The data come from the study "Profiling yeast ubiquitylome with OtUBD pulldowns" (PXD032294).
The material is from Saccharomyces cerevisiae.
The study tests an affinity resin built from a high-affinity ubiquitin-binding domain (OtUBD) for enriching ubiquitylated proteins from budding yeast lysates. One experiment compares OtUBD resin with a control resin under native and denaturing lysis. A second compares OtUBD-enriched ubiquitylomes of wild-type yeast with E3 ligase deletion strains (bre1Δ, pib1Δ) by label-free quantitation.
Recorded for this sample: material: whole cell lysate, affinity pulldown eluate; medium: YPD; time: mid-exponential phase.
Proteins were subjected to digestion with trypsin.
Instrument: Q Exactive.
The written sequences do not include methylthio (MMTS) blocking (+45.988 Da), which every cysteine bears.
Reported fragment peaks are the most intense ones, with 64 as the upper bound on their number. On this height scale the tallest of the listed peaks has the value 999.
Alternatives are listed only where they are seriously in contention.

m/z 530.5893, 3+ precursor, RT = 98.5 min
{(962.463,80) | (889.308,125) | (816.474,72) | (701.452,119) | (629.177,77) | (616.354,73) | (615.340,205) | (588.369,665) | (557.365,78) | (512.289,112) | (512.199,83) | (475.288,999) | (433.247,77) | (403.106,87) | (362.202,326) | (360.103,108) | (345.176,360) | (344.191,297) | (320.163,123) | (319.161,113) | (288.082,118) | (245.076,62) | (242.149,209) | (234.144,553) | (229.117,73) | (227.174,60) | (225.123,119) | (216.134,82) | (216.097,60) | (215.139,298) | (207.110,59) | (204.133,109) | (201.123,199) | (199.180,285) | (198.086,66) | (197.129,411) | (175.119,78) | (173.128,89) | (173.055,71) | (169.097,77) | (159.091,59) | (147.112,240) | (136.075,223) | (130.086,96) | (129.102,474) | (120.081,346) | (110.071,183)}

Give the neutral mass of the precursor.
Subtract 1.00728 from the m/z and multiply the result by 3: 1588.746 Da.

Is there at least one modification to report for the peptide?
No, nothing to report.

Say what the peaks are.
147.112	y1 +K
234.144	y2 +S
362.202	y3 +Q
475.288	y4 +I
588.369	y5 +L
701.452	y6 +L
816.474	y7 +D
889.308	b8
129.102	y1-H2O
130.086	y1-NH3
216.134	y2-H2O
344.191	y3-H2O
345.176	y3-NH3
225.123	b2-H2O
512.199	b5-H2O
215.139	a2
173.055	internal GD
198.086	internal QS-H2O
199.180	internal LL-CO
201.123	internal DL-CO
216.097	internal QS
227.174	internal LL
229.117	internal DL
242.149	internal IQ
245.076	internal DE
288.082	internal GDD
360.103	internal DDE
403.106	internal GDDD

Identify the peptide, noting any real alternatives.
ELGDDDEDLLIQSK 99%